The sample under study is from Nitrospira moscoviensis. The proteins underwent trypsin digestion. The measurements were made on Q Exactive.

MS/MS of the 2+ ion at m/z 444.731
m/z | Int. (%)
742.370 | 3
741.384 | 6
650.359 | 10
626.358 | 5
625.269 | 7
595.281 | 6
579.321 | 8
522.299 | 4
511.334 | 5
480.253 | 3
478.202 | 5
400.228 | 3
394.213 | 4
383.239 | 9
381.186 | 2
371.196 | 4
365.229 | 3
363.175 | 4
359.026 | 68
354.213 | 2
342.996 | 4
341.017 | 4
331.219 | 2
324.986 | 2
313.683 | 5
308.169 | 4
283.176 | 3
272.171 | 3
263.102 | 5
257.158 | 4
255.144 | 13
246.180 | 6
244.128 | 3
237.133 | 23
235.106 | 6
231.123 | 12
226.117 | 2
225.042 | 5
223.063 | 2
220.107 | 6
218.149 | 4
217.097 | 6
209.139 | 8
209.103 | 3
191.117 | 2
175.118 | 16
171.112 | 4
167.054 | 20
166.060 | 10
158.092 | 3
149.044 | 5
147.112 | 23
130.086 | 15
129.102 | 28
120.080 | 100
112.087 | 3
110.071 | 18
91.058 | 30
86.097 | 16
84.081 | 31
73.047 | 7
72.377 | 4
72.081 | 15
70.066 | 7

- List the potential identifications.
  FDDKHVK 99%

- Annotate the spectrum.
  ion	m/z
y1	147.112
y2	246.180
y3	383.239
y4	511.334
y5	626.358
y5^2+	313.683
y6	741.384
y6^2+	371.196
b2	263.102
y1-H2O	129.102
y1-NH3	130.086
y3-H2O	365.229
b5-H2O	625.269
a2	235.106
internal-DKH	381.186
internal-DKHV	480.253
imm(V)	72.081
imm(K-NH3)	84.081
imm(H)	110.071
imm(F)	120.080

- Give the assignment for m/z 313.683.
  The annotation at m/z 313.683 is y5^2+, which stands for the last 5 residues (DKHVK), charge 2+.

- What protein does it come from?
  Uncharacterized protein (NITMOv2_0568, A0A0K2G824), residues 69 to 75.